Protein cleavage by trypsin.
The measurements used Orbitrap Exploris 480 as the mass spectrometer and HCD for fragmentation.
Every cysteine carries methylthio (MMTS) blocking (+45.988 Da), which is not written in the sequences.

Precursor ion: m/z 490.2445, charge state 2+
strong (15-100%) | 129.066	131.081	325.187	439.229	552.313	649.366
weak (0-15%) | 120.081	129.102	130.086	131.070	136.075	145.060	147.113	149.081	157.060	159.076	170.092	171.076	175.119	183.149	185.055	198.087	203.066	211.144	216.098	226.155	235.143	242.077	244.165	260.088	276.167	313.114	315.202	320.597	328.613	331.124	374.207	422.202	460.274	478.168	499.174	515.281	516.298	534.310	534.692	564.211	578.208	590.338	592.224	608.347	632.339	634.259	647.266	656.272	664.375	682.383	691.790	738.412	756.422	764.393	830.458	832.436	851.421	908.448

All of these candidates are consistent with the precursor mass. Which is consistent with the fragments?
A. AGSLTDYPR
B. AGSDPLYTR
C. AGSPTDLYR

Best fit: B

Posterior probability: 99%
Fragment matches:
129.07  b2
136.08  imm Y
145.06  internal GS
175.12  y1
183.15  internal PL-28
185.06  internal SD-18
198.09  b3-18
203.07  internal SD
211.14  internal PL
216.10  b3
242.08  internal GSD-18
260.09  internal GSD
276.17  y2
313.11  b4-18
325.19  y5^2+
331.12  b4
374.21  internal PLY
422.20  y3-17
439.23  y3
552.31  y4
632.34  y5-17
649.37  y5
764.39  y6
851.42  y7
908.45  y8